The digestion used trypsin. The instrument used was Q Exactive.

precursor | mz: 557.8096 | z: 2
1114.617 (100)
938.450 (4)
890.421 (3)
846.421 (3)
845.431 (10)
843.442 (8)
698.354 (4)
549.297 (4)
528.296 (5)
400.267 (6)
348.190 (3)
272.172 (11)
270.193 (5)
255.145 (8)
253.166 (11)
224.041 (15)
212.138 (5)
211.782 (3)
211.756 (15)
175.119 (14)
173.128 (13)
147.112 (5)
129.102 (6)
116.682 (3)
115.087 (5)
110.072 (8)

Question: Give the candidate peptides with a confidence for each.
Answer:
* IRFTTSHPR (0.99)

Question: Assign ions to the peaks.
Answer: 175.12 y1; 272.17 y2; 698.35 y6; 845.43 y7; 270.19 b2; 843.44 b7; 255.15 y2-NH3; 253.17 b2-NH3; 549.30 parent-NH3(2+); 1114.62 parent; 110.07 imm H

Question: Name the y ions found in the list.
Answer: y1, y2, y6 and y7.

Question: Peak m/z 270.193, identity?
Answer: The peak at m/z 270.193 is b2: the first 2 residues (IR), charge 1+.

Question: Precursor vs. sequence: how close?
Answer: m/z calculated: 557.8094. Resulting error: +0.3 ppm.